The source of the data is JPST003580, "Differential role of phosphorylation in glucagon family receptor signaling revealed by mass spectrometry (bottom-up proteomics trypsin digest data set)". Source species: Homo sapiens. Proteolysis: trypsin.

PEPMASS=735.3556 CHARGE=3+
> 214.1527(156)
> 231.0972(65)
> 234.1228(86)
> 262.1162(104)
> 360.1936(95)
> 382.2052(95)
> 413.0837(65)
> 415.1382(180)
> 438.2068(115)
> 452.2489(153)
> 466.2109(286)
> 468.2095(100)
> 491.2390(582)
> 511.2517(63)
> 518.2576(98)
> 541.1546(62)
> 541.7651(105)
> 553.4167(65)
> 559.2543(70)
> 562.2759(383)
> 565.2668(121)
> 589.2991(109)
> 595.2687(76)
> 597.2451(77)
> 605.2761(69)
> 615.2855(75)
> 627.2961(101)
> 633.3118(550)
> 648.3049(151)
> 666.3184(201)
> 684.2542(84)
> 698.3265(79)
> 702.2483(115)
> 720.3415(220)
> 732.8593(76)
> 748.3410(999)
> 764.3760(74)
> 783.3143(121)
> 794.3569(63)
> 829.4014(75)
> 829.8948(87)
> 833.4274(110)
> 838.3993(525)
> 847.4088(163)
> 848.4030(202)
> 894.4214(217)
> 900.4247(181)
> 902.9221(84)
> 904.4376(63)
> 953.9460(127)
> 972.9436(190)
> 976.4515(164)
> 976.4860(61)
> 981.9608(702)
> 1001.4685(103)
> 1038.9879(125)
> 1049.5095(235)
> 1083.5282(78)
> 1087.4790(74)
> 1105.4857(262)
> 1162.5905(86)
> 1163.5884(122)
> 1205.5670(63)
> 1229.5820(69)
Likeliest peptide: [+57.0215]-AIGTEPDSDVLSEIMHSFAK (0.40)
Annotation:
> 214.1527(156) "a2"
> 231.0972(65) "none"
> 234.1228(86) "none"
> 262.1162(104) "none"
> 360.1936(95) "none"
> 382.2052(95) "b4-18"
> 413.0837(65) "none"
> 415.1382(180) "none"
> 438.2068(115) "none"
> 452.2489(153) "y4"
> 466.2109(286) "none"
> 468.2095(100) "none"
> 491.2390(582) "none"
> 511.2517(63) "b5-18"
> 518.2576(98) "none"
> 541.1546(62) "none"
> 541.7651(105) "none"
> 553.4167(65) "none"
> 559.2543(70) "none"
> 562.2759(383) "none"
> 565.2668(121) "none"
> 589.2991(109) "y5"
> 595.2687(76) "none"
> 597.2451(77) "none"
> 605.2761(69) "none"
> 615.2855(75) "none"
> 627.2961(101) "PDSDVL internal"
> 633.3118(550) "none"
> 648.3049(151) "none"
> 666.3184(201) "none"
> 684.2542(84) "none"
> 698.3265(79) "none"
> 702.2483(115) "none"
> 720.3415(220) "y6"
> 732.8593(76) "none"
> 748.3410(999) "none"
> 764.3760(74) "none"
> 783.3143(121) "none"
> 794.3569(63) "none"
> 829.4014(75) "y15-18^2+"
> 829.8948(87) "y15-17^2+"
> 833.4274(110) "y7"
> 838.3993(525) "y15^2+"
> 847.4088(163) "none"
> 848.4030(202) "none"
> 894.4214(217) "y16-17^2+"
> 900.4247(181) "none"
> 902.9221(84) "y16^2+"
> 904.4376(63) "none"
> 953.9460(127) "none"
> 972.9436(190) "y18-18^2+"
> 976.4515(164) "none"
> 976.4860(61) "none"
> 981.9608(702) "y18^2+"
> 1001.4685(103) "none"
> 1038.9879(125) "none"
> 1049.5095(235) "y9"
> 1083.5282(78) "none"
> 1087.4790(74) "none"
> 1105.4857(262) "none"
> 1162.5905(86) "y10"
> 1163.5884(122) "y10 isotope"
> 1205.5670(63) "none"
> 1229.5820(69) "none"